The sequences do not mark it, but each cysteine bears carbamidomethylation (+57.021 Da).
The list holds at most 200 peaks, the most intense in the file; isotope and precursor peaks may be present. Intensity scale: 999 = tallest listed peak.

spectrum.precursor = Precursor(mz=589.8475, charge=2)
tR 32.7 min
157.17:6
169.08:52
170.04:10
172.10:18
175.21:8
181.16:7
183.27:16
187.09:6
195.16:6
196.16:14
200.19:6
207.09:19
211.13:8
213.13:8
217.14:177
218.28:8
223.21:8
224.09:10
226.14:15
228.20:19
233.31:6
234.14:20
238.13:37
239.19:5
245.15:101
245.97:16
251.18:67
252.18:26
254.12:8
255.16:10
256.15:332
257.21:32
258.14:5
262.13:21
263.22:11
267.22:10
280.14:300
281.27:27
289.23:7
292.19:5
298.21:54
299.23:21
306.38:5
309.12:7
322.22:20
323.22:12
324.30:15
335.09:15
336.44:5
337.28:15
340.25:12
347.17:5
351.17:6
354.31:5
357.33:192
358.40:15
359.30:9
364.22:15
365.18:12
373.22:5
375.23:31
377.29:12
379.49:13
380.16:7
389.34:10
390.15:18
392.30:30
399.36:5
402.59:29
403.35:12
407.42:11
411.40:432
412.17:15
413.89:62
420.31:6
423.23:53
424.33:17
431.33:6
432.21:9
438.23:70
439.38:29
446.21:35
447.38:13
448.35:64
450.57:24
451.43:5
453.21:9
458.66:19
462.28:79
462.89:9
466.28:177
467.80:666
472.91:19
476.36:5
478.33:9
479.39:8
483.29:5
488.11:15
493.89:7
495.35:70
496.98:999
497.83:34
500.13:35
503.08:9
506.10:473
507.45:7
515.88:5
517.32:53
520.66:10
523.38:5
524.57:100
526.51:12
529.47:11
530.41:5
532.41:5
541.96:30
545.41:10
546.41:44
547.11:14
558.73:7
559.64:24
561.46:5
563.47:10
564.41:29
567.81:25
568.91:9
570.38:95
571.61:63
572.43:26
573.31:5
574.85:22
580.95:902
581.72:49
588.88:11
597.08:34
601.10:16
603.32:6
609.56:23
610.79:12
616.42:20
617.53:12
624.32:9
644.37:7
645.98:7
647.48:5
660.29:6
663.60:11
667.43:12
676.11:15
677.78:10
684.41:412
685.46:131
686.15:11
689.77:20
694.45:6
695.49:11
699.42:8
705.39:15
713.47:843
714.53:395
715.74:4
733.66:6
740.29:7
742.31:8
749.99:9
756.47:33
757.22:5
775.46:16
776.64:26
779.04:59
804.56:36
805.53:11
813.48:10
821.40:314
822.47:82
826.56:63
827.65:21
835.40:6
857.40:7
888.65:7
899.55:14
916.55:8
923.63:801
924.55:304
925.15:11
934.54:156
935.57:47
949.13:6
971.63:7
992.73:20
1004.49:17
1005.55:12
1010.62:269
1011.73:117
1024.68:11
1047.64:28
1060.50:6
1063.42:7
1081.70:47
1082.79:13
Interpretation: PASPLPVAALSR, confident
Modifications: none; Chemical formula: C53H91N15O15; Share of listed intensity explained: 47%; Bonds covered: 9 of 11; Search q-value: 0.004; Source protein: Uncharacterized protein (Tb05.26K5.450, Q57ZV7); Location: 3-14; Species: Trypanosoma brucei; Neutral mass: 1177.680 Da; Cleavage: one end was not made by the enzyme; Residues whose order the peaks leave open: P6-V7, S11-R12
Assignments: b2 = 169.08, b3-H2O = 238.13, y2-NH3 = 245.15, b3 = 256.15, y2 = 262.13, y7(2+) or y3-H2O = 357.33, y3 = 375.23, y8(2+) = 413.89, a5 = 438.23, y4 = 446.21, y4 M+1 = 447.38, b5-H2O = 448.35, y9(2+) = 462.28, b5 = 466.28, y10(2+) = 506.10, y5 = 517.32, p-H2O(2+) = 580.95, y7 = 713.47, y7 M+1 = 714.53, b9 = 804.56, b9 M+1 = 805.53, y8 = 826.56, y8 M+1 = 827.65, y9 = 923.63, y9 M+1 = 924.55, y10 = 1010.62, y10 M+1 = 1011.73, y11 = 1081.70, y11 M+1 = 1082.79

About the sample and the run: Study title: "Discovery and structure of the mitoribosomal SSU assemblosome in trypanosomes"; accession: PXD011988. Origin (species): Trypanosoma brucei brucei TREU927. Experimental condition: strain: TREU927; material: affinity-purified mitoribosomal small subunit assembly intermediate. Protein digestion was performed with trypsin. Note that the instrument was LTQ Orbitrap Elite. Expect fragment mass errors of up to 0.5 m/z.